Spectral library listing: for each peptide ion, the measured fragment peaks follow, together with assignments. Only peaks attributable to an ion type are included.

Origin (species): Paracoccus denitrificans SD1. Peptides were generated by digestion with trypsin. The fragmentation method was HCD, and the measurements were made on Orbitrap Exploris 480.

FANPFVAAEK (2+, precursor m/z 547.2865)
84.081 <33>[imm K-NH3]  87.056 <184>[imm N]  102.055 <31>[imm E]  120.081 <999>[imm F]  129.102 <54>[y(1)-H2O]  147.113 <62>[y(1)]
186.087 <33>[int(AN)]  191.118 <428>[a(2)]  201.087 <35>[int(AE)]  212.103 <29>[int(NP)]  217.134 <40>[int(PF-CO)]  219.113 <370>[b(2)]
245.128 <70>[int(PF)]  333.155 <69>[b(3)]  344.197 <63>[int(PFV)]  347.194 <61>[y(3)]  359.171 <31>[int(NPF)]  381.213 <198>[y(7)^2+]
415.234 <46>[int(PFVA)]  418.229 <185>[y(4)]  486.272 <49>[int(PFVAA)]  517.298 <118>[y(5)]  615.312 <33>[int(PFVAAE)]  664.366 <89>[y(6)]
761.418 <405>[y(7)]  875.462 <144>[y(8)]  946.499 <57>[y(9)]
Reliability: 99%

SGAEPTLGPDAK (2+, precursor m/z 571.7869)
84.045 <41>[imm E-H2O]  84.081 <59>[imm K-NH3]  86.097 <68>[imm L/I]  101.071 <41>[int(GA-CO)]  102.055 <104>[imm E]  117.066 <40>[a(2)]
129.066 <74>[int(GA)]  129.102 <77>[y(1)-H2O]  130.086 <37>[y(1)-NH3]  145.061 <400>[b(2)]  147.113 <64>[y(1)]  171.113 <35>[int(LG)]
173.092 <53>[int(AE-CO)]  181.097 <36>[int(PT-H2O)]  198.087 <46>[b(3)-H2O]  199.107 <49>[int(PT)]  201.087 <249>[int(AE)]  216.098 <689>[b(3)]
218.150 <135>[y(2)]  258.109 <62>[int(GAE)]  317.146 <119>[a(4)]  327.130 <42>[b(4)-H2O]  341.145 <30>[int(GPDA)]  345.140 <190>[b(4)]
399.721 <258>[y(8)^2+]  430.229 <116>[y(4)]  487.251 <327>[y(5)]  581.292 <93>[int(PTLGPD)]  600.335 <148>[y(6)]  701.383 <119>[y(7)]
780.430 <59>[y(8)-H2O]  798.435 <999>[y(8)]  909.465 <56>[y(9)-H2O]  927.477 <56>[y(9)]
Reliability: 99%

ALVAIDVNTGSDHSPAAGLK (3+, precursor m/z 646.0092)
143.118 <152>[int(VA-CO)]  147.113 <140>[y(1)]  157.134 <980>[a(2)]  171.113 <198>[int(VA)]  185.129 <999>[b(2)]  242.150 <145>[int(AGL)]
284.197 <496>[b(3)]  300.155 <249>[int(AID)]  317.218 <143>[y(3)]  355.233 <227>[b(4)]  399.225 <110>[int(VAID)]  556.346 <248>[y(6)]
570.785 <120>[y(12)^2+]  618.807 <136>[y(13)-H2O^2+]  627.808 <278>[y(13)^2+]  643.379 <162>[y(7)]  677.342 <357>[y(14)^2+]  725.848 <98>[y(15)-H2O^2+]
726.347 <109>[y(15)-NH3^2+]  734.855 <622>[y(15)^2+]  780.438 <141>[y(8)]  782.393 <101>[y(16)-H2O^2+]  791.396 <463>[y(16)^2+]  818.409 <136>[y(17)-NH3^2+]
826.916 <626>[y(17)^2+]  876.450 <224>[y(18)^2+]  1039.517 <285>[y(11)]  1140.567 <184>[y(12)]  1254.609 <257>[y(13)]
Reliability: 99%

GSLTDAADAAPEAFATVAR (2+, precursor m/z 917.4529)
175.119 <77>[y(1)]  240.135 <76>[b(3)-H2O]  527.251 <67>[b(6)-H2O]  598.280 <57>[b(7)-H2O]  616.293 <61>[b(7)]  713.310 <41>[b(8)-H2O]
731.322 <39>[b(8)]  735.415 <72>[y(7)]  784.350 <40>[b(9)-H2O]  802.355 <70>[b(9)]  855.380 <66>[b(10)-H2O]  873.395 <42>[b(10)]
961.510 <999>[y(9)]  1032.547 <384>[y(10)]  1103.583 <293>[y(11)]  1218.613 <408>[y(12)]  1289.648 <341>[y(13)]  1360.688 <136>[y(14)]
1475.707 <134>[y(15)]
Reliability: 99%

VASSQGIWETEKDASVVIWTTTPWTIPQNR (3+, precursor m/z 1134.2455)
300.170 <39>[int(IW)]  473.235 <45>[b(5)]  497.247 <55>[y(4)-NH3]  506.273 <50>[y(8)^2+]  514.273 <939>[y(4)]  627.356 <77>[y(5)]
643.342 <97>[b(7)]  728.405 <102>[y(6)]  786.372 <91>[b(15)-H2O^2+]  795.378 <42>[b(15)^2+]  829.422 <40>[b(8)]  835.906 <110>[b(16)-H2O^2+]
844.913 <64>[b(16)^2+]  894.441 <53>[b(17)^2+]  894.940 <86>[b(17)^2+ 13C]  914.479 <51>[y(7)]  958.460 <43>[b(9)]  959.460 <46>[b(9) 13C]
1011.537 <999>[y(8)]  1044.030 <52>[b(19)^2+]  1112.589 <215>[y(9)]  1187.094 <44>[b(22)-NH3^2+]  1213.630 <289>[y(10)]  1314.681 <272>[y(11)]
1500.758 <264>[y(12)]  1589.748 <48>[b(15)]  1613.863 <87>[y(13)]  1688.805 <55>[b(16)]  1787.881 <85>[b(17)]  1900.964 <68>[b(18)]
Reliability: 99%

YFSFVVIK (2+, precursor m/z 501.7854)
72.082 <121>[imm V]  84.082 <36>[imm K-NH3]  86.097 <522>[imm L/I]  120.081 <351>[imm F]  129.102 <69>[y(1)-H2O]  130.086 <34>[y(1)-NH3]
136.076 <999>[imm Y]  147.113 <99>[y(1)]  207.113 <17>[int(FS-CO)]  235.107 <96>[int(FS)]  260.198 <101>[y(2)]  283.144 <419>[a(2)]
311.139 <46>[b(2)]  334.176 <186>[int(SFV)]  359.263 <96>[y(3)]  433.243 <129>[int(SFVV)]  458.333 <41>[y(4)]  481.243 <18>[int(FSFV)]
605.400 <36>[y(5)]  692.434 <273>[y(6)]  839.501 <107>[y(7)]
Reliability: 99%